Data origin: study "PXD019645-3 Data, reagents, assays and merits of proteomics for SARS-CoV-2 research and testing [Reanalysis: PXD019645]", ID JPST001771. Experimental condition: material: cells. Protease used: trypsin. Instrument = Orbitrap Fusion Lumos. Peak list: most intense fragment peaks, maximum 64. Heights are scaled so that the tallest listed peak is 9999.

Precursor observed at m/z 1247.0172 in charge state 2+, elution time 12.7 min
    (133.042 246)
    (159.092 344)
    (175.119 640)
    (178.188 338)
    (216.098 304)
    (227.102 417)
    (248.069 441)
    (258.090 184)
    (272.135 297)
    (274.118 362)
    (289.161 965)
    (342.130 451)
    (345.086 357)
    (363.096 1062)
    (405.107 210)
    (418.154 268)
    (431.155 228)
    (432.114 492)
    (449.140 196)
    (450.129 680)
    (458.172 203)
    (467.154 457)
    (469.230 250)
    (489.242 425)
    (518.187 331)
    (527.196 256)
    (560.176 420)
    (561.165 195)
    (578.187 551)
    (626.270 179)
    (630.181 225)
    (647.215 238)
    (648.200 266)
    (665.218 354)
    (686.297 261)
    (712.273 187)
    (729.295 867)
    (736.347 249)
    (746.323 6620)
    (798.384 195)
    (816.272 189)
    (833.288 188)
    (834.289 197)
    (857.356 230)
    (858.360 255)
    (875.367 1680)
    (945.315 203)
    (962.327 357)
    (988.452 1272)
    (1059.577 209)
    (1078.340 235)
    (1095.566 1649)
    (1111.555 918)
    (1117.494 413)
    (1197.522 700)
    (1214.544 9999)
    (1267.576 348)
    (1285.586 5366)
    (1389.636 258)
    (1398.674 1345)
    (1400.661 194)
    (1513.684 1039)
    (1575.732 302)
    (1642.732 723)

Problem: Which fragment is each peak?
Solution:
  1214.544 y10
  746.323 y6
  1285.586 y11
  875.367 y7
  1398.674 y12
  988.452 y8
  363.096 b3
  1513.684 y13
  289.161 y2
  729.295 y6-NH3
  1642.732 y14
  1197.522 y10-NH3
  450.129 b4
  175.119 y1
  578.187 b5
  432.114 b4-H2O
  248.069 b2
  489.242 y4
  560.176 b5-H2O
  227.102 int(PE)
  1117.494 y9
  274.118 int(SW)
  962.327 b8-H2O
  345.086 b3-H2O
  665.218 b6
  1267.576 y11-H2O
  159.092 imm W
  518.187 int(SWED)
  216.098 int(SQ)
  272.135 y2-NH3
  418.154 int(SDSQ)
  469.230 int(PEIE)
  133.042 a1
  647.215 b6-H2O
  1078.340 b9-NH3
  857.356 y7-H2O
  431.155 int(WED)
  458.172 int(EPC(+57.02)A)
  834.289 b7-H2O isotope
  561.165 b5-NH3
  833.288 b7-H2O
  258.090 int(PC(+57.02))

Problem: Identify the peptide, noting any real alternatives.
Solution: C(+57.02)SDSQSWEDIAPEIEPC(+57.02)AENR
Est. probability: 0.99

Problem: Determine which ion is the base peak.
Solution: m/z 1214.544: y10, the last 10 residues (PEIEPCAENR), charge 1+.

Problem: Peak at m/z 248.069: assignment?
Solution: m/z 248.069: b2, the first 2 residues (CS), charge 1+.

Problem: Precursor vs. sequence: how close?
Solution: Referenced to the computed m/z of 1247.0183, the error is -0.9 ppm.

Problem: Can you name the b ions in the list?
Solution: b2, b3, b4, b5 and b6.